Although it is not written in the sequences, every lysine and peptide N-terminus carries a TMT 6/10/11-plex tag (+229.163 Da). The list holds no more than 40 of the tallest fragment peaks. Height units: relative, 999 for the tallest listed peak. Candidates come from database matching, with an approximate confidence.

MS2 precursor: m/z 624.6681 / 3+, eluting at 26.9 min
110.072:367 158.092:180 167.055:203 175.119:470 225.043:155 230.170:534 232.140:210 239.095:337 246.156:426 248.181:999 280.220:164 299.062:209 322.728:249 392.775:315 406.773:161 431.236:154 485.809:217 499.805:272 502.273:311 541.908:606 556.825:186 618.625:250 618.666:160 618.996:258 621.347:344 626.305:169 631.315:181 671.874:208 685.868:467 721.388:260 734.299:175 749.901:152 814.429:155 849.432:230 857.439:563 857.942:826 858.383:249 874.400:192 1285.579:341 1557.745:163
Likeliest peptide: KGPAGENEEAGQAR
Estimated probability: 99%
Not ruled out: none
Modified residues: only the fixed ones
Theoretical neutral mass: 1870.9903 Da
Error: -4.2 ppm
Matched intensity: 44%
Bonds covered: 11 of 13
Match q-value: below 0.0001
Organism: Equus caballus
Precursor neutral mass: 1870.982 Da
Interpreted peaks:
110.072 367 n/a
158.092 180 y1-NH3
167.055 203 n/a
175.119 470 y1
225.043 155 n/a
230.170 534 tag ion
232.140 210 n/a
239.095 337 n/a
246.156 426 y2
248.181 999 n/a
280.220 164 n/a
299.062 209 n/a
322.728 249 b2²⁺
392.775 315 n/a
406.773 161 b4²⁺
431.236 154 y4
485.809 217 n/a
499.805 272 b6²⁺
502.273 311 y5
541.908 606 n/a
556.825 186 b7²⁺
618.625 250 n/a
618.666 160 parent-H2O³⁺
618.996 258 parent-NH3³⁺
621.347 344 b8²⁺
626.305 169 n/a
631.315 181 y6
671.874 208 n/a
685.868 467 b9²⁺
721.388 260 b10²⁺
734.299 175 n/a
749.901 152 b11²⁺
814.429 155 n/a
849.432 230 n/a
857.439 563 n/a
857.942 826 n/a
858.383 249 n/a
874.400 192 y8
1285.579 341 y13
1557.745 163 n/a

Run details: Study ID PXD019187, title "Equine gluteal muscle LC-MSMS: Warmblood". Sample from Equus caballus. The sample: strain: Warmblood; material: gluteus medius muscle; mixed groups: myofibrillar myopathy and control horses in one TMT10 set; extract: RIPA buffer protein extract, tryptic peptides. Protease used: trypsin. Analysis was carried out on Q Exactive HF.